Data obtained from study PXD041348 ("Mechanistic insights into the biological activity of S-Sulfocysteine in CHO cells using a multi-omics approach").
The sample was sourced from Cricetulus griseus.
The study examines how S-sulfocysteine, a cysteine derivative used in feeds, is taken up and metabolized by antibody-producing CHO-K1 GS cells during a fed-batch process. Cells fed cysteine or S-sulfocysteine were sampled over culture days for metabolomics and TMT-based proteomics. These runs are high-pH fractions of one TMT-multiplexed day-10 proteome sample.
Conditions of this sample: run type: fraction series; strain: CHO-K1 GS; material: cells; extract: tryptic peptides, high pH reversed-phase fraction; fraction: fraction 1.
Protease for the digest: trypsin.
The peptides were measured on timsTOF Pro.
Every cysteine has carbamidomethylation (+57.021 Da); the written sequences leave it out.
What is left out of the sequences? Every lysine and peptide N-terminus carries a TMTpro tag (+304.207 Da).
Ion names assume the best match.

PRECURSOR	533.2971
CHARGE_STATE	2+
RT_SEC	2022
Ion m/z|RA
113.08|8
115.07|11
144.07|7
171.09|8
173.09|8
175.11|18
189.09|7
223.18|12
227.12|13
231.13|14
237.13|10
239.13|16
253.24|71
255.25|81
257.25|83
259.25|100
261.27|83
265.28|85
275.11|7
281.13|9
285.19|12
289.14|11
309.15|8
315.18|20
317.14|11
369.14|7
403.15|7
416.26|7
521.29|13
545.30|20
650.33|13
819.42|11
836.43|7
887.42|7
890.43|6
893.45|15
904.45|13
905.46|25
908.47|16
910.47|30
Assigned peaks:
416.26 y(4)
521.29 b(2)
545.30 y(5)
650.33 b(3)
Rank 1: TDEAVAR
Assignment confidence: 0.90
Lower-ranked matches: none
Calculated mass: 1064.5787 Da
Explained intensity: 6%
Bonds covered: 2 of 6
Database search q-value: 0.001
Measured neutral mass: 1064.580 Da
Order not fixed by the main ion series: T1-D2, A4-R7